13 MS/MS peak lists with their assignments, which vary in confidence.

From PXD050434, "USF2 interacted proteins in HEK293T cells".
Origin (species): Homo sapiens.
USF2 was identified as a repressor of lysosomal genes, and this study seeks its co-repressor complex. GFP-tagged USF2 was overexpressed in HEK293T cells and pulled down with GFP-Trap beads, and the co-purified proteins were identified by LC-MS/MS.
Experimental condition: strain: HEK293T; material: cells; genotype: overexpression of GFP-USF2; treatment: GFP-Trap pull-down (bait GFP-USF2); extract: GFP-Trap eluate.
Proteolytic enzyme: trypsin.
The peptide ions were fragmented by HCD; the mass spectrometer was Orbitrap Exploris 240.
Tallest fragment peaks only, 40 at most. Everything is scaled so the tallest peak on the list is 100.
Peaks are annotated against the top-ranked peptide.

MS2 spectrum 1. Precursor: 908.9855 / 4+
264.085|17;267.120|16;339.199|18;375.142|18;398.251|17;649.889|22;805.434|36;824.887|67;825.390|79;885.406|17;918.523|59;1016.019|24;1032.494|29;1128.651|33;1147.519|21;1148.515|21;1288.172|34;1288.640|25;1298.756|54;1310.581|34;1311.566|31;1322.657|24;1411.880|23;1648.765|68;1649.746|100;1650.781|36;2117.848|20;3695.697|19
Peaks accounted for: 339.199 (int. PQL) | 398.251 (b4) | 649.889 (b12++) | 805.434 (b7) | 824.887 (y13++) | 825.390 (y13++ 13C) | 885.406 (y7) | 918.523 (b8) | 1032.494 (y8) | 1128.651 (b10) | 1147.519 (y9) | 1148.515 (y9 13C) | 1298.756 (b12) | 1310.581 (y10) | 1648.765 (y13)
Likeliest peptide: ARVAMLYLPLIGIIMETVPQLYDFTETHNQR
Confidence in the match: highly likely, 90%

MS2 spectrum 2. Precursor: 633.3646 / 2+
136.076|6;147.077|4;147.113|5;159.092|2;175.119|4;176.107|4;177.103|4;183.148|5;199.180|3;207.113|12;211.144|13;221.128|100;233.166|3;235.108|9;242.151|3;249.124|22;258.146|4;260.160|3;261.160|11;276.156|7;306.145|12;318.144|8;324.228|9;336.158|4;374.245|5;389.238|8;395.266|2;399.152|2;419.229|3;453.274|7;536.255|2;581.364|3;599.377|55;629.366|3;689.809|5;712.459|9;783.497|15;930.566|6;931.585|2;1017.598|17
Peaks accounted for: 147.113 (y1) | 183.148 (int. IP-CO) | 207.113 (int. FS-CO) | 211.144 (int. IP) | 221.128 (a2) | 235.108 (int. FS) | 249.124 (b2) | 258.146 (y2-H2O) | 276.156 (y2) | 306.145 (int. SFA) | 318.144 (b3-H2O) | 324.228 (int. IPL) | 336.158 (b3) | 389.238 (y3) | 395.266 (int. AIPL) | 419.229 (int. SFAI) | 453.274 (int. PLIE) | 536.255 (b5-H2O) | 581.364 (y5-H2O) | 599.377 (y5) | 712.459 (y6) | 783.497 (y7) | 930.566 (y8) | 1017.598 (y9)
Likeliest peptide: TFSFAIPLIEK
Confidence in the match: almost certain, 99%

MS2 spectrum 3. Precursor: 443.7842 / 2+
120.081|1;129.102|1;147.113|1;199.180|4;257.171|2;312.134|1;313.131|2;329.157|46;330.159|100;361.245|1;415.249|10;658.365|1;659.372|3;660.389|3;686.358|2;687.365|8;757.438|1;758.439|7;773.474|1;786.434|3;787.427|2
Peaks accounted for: 129.102 (y1-H2O) | 147.113 (y1) | 199.180 (a2) | 361.245 (y3) | 660.389 (y6) | 773.474 (y7)
Likeliest peptide: LLAEVTLK
Confidence in the match: highly likely, 90%

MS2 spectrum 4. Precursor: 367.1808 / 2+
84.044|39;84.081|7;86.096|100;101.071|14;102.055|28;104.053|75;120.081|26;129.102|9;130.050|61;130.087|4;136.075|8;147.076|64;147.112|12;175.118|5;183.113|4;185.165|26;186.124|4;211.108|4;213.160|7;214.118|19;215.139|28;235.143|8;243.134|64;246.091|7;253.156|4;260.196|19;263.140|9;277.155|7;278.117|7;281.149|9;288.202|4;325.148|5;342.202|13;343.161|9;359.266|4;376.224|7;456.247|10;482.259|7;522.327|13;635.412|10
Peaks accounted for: 84.044 (imm(E-H2O)) | 86.096 (imm(L/I)) | 102.055 (a1) | 104.053 (imm(M)) | 147.076 (y2) | 186.124 (int. NV-CO) | 214.118 (int. NV) | 215.139 (a2) | 243.134 (b2) | 246.091 (int. MN) | 343.161 (y4-NH3)
Likeliest peptide: ELMNVAG
Confidence in the match: more likely than not, 80%

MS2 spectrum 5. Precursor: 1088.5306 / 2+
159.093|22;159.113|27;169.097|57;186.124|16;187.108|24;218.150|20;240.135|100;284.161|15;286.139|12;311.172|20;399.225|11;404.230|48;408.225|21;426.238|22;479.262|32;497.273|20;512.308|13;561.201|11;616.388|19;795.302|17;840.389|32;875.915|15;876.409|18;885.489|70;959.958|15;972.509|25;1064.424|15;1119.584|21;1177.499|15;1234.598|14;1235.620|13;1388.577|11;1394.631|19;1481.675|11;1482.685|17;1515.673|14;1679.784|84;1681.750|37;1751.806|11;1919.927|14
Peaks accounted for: 159.093 (imm(W)) | 159.113 (a2) | 169.097 (b2-H2O) | 187.108 (b2) | 218.150 (y2) | 240.135 (b3-H2O) | 286.139 (int. PTS) | 311.172 (int. APAA) | 404.230 (y3) | 408.225 (b5-H2O) | 426.238 (b5) | 479.262 (b6-H2O) | 497.273 (b6) | 561.201 (int. PTSC[+57.0215]D) | 616.388 (y5) | 840.389 (y15++) | 875.915 (y16++) | 885.489 (y8) | 959.958 (y18++) | 972.509 (y9) | 1119.584 (y10) | 1234.598 (y11) | 1394.631 (y12) | 1481.675 (y13) | 1482.685 (y13 13C) | 1679.784 (y15)
Likeliest peptide: SVAPAAPTSC[+57.0215]DFSPGDLVWAK
Confidence in the match: highly likely, 90%

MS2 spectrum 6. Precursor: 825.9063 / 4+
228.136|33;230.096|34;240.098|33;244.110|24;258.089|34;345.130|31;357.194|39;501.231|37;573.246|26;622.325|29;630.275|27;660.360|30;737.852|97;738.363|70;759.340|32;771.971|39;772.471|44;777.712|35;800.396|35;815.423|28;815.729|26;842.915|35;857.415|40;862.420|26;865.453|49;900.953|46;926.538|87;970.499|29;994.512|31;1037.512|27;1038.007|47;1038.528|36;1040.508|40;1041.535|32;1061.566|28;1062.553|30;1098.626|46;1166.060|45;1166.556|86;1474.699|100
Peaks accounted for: 357.194 (int. LWG) | 501.231 (b5) | 630.275 (int. PC[+57.0215]SWV) | 660.360 (y6) | 737.852 (y13++) | 777.712 (y20+++) | 800.396 (b7) | 842.915 (y15-NH3++) | 857.415 (b8) | 900.953 (y16++) | 970.499 (b9) | 1037.512 (y18++) | 1038.007 (y18++ 13C) | 1040.508 (y9) | 1166.060 (y20++) | 1166.556 (y20++ 13C) | 1474.699 (y13)
Likeliest peptide: GSEQVLWGLPC[+57.0215]SWVQVPAHEWGHAEELAK
Confidence in the match: highly likely, 90%

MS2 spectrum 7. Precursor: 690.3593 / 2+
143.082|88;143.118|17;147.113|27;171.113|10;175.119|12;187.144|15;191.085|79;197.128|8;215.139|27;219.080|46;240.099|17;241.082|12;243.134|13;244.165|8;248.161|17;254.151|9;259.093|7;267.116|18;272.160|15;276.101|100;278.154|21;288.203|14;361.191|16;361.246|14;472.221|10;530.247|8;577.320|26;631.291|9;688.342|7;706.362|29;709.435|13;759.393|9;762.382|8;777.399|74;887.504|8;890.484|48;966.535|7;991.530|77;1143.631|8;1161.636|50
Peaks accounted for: 143.118 (int. GL-CO) | 147.113 (y1) | 171.113 (int. GL) | 187.144 (int. LT-CO) | 191.085 (a2) | 197.128 (int. LT-H2O) | 215.139 (int. LT) | 219.080 (b2) | 243.134 (int. EL) | 248.161 (y2) | 254.151 (int. GLT-H2O) | 272.160 (int. GLT) | 276.101 (b3) | 361.246 (y3) | 472.221 (b5-H2O) | 577.320 (y5) | 706.362 (y6) | 759.393 (y7-H2O) | 777.399 (y7) | 890.484 (y8) | 991.530 (y9) | 1143.631 (y11-H2O) | 1161.636 (y11)
Likeliest peptide: SMGLTLAESELTK
Confidence in the match: almost certain, 99%

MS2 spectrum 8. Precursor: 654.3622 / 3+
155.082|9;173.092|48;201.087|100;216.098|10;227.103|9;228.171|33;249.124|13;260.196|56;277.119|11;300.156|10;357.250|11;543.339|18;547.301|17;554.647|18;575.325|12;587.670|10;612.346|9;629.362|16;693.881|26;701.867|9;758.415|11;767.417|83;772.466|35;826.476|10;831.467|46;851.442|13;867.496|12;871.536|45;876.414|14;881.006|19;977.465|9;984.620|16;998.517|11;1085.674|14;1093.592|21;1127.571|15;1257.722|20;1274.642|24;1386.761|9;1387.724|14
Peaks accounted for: 173.092 (a2) | 201.087 (b2) | 228.171 (int. VK) | 249.124 (int. FE-CO) | 260.196 (y2) | 277.119 (int. FE) | 300.156 (b3) | 543.339 (y9++) | 554.647 (y14+++) | 575.325 (b5) | 587.670 (y15+++) | 629.362 (y11++) | 693.881 (y12++) | 758.415 (y13-H2O++) | 767.417 (y13++) | 772.466 (y6) | 831.467 (y14++) | 851.442 (b15++) | 871.536 (y7) | 876.414 (b8) | 881.006 (y15++) | 977.465 (b9) | 984.620 (y8) | 1085.674 (y9) | 1257.722 (y11) | 1386.761 (y12)
Likeliest peptide: AEVKFEGDTLVNRIELK
Confidence in the match: almost certain, 99%

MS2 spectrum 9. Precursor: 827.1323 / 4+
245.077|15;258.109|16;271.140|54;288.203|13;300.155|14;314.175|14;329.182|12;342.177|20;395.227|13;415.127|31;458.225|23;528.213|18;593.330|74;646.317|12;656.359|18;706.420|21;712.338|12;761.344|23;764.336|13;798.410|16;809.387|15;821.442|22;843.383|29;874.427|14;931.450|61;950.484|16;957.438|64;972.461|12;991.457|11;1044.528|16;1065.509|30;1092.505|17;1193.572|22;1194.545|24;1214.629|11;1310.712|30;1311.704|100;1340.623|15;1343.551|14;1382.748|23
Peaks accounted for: 300.155 (int. EIG) | 329.182 (b3) | 395.227 (y3) | 458.225 (b4) | 593.330 (y5) | 706.420 (y6) | 712.338 (b12++) | 821.442 (y7) | 843.383 (b14++) | 950.484 (y8) | 957.438 (b16++) | 1065.509 (y9) | 1194.545 (y10)
Likeliest peptide: SLQEIGDKNDHWFDIDPTEDEDLPTTFK
Confidence in the match: highly likely, 90%

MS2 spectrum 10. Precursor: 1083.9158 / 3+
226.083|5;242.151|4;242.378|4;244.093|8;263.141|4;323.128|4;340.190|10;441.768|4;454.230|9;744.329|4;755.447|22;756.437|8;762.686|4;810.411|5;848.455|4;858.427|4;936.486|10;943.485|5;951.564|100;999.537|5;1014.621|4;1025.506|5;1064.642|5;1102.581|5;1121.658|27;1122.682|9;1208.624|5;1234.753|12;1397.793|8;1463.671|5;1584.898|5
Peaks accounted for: 226.083 (b2-H2O) | 242.151 (int. QL) | 244.093 (b2) | 263.141 (int. VY) | 454.230 (b4) | 755.447 (y6) | 810.411 (b7) | 951.564 (y8) | 1064.642 (y9) | 1121.658 (y10) | 1234.753 (y11) | 1397.793 (y12)
Likeliest peptide: ENPIENISLDYHQLSVYLGIPVPEIIQR
Confidence in the match: highly likely, 90%

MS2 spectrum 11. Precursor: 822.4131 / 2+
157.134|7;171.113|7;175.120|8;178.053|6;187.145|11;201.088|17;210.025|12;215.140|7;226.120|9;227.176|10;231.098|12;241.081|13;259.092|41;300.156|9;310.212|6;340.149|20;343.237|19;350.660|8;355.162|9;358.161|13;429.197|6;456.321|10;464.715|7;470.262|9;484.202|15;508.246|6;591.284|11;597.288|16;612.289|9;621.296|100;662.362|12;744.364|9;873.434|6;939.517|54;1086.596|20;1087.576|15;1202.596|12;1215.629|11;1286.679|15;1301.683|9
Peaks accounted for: 171.113 (int. VA) | 201.088 (int. AE) | 226.120 (int. PQ) | 231.098 (a2) | 241.081 (b2-H2O) | 259.092 (b2) | 300.156 (int. EVA) | 310.212 (int. LPV) | 340.149 (b3-H2O) | 343.237 (y3) | 355.162 (int. PQE) | 358.161 (b3) | 429.197 (b4) | 456.321 (y4) | 470.262 (y8++) | 484.202 (int. PQEE) | 597.288 (int. PQEEL) | 939.517 (y8) | 1086.596 (y9) | 1215.629 (y10) | 1286.679 (y11)
Likeliest peptide: EEVAEFPQEELPVK
Confidence in the match: almost certain, 99%

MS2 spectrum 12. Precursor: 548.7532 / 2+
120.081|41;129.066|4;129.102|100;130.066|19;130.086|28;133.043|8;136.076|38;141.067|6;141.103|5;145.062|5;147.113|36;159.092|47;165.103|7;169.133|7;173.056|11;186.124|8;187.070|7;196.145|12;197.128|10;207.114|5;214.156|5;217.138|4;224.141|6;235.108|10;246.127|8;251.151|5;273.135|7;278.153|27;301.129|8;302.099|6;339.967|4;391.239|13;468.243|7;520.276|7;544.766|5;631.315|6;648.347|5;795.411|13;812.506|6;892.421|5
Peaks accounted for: 120.081 (imm(F)) | 129.102 (y1-H2O) | 130.086 (y1-NH3) | 145.062 (a2) | 147.113 (y1) | 173.056 (b2) | 278.153 (y2) | 302.099 (b3) | 391.239 (y3) | 520.276 (y4) | 631.315 (y5-NH3) | 648.347 (y5) | 795.411 (y6)
Likeliest peptide: DGEFQELMK
Confidence in the match: almost certain, 99%

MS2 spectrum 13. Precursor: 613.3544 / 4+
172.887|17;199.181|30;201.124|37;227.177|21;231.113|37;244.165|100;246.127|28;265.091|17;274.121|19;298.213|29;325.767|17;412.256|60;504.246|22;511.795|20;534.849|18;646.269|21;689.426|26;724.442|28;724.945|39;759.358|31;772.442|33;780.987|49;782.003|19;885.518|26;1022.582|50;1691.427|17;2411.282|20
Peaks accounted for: 199.181 (int. LL-CO) | 227.177 (int. LL) | 244.165 (y2) | 246.127 (int. LC[+57.0215]-CO) | 274.121 (int. LC[+57.0215]) | 298.213 (int. LLA) | 412.256 (y4) | 504.246 (b4) | 511.795 (y9++) | 646.269 (b5-H2O) | 724.442 (y13++) | 724.945 (y13++ 13C) | 759.358 (b6-H2O) | 772.442 (y7) | 780.987 (y14++) | 885.518 (y8) | 1022.582 (y9)
Likeliest peptide: QFDLC[+57.0215]LLLALIKHLNVFPAPK
Confidence in the match: highly likely, 90%